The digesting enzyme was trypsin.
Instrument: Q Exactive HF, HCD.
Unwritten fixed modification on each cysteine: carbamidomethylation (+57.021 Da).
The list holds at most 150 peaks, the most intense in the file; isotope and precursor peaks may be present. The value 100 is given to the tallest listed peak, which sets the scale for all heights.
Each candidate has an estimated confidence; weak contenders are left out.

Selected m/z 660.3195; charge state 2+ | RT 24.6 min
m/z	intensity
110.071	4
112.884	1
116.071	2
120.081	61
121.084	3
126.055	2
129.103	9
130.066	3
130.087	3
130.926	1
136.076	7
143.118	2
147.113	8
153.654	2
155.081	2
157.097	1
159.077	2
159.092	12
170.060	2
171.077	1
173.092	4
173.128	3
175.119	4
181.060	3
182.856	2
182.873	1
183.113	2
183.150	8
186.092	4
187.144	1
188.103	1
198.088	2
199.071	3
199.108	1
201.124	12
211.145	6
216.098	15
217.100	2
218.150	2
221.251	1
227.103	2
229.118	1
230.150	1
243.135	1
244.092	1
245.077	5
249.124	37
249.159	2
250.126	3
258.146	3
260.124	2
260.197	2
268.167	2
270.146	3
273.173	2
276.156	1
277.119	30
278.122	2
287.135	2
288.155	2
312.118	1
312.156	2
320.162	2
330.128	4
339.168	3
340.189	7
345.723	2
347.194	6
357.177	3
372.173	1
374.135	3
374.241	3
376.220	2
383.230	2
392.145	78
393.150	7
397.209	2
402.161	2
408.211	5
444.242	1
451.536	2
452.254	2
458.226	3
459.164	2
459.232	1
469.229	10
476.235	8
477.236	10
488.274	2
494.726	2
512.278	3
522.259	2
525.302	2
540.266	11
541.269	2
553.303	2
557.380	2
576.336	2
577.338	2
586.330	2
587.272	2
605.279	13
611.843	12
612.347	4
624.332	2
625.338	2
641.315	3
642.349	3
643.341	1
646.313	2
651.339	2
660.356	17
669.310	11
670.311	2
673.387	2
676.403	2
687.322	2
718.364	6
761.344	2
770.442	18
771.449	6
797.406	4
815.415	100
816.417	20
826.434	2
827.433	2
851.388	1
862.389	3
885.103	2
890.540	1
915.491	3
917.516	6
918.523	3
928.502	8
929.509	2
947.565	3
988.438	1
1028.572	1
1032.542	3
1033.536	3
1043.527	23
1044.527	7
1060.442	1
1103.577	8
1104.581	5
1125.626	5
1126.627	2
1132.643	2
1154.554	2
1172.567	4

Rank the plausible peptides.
{"FEDIPIEEAEK": "99%"}

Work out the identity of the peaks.
147.113	y1
276.156	y2
347.194	y3
476.235	y4
605.279	y5
718.364	y6
815.415	y7
408.211	y7++
928.502	y8
1043.527	y9
1172.567	y10
277.119	b2
392.145	b3
129.103	y1-H2O
130.087	y1-NH3
258.146	y2-H2O
458.226	y4-H2O
587.272	y5-H2O
797.406	y7-H2O
1154.554	y10-H2O
374.135	b3-H2O
249.124	a2
183.150	internal IP-CO
201.124	internal DI-CO
211.145	internal IP
229.118	internal DI
243.135	internal IE
245.077	internal ED
312.118	internal EEA-H2O
330.128	internal EEA
340.189	internal PIE
469.229	internal PIEE
540.266	internal PIEEA
669.310	internal PIEEAE
120.081	imm F
121.084	imm F isotope
250.126	a2 isotope
278.122	b2 isotope
393.150	b3 isotope
459.232	y4-H2O isotope
541.269	internal PIEEA isotope
670.311	internal PIEEAE isotope
816.417	y7 isotope
929.509	y8 isotope
1044.527	y9 isotope

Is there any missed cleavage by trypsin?
Zero.

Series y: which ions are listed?
y1, y2, y3, y4, y5, y6, y7, y8, y9 and y10.

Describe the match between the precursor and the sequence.
The calculated m/z comes out at 660.3219, for an error of -3.6 ppm.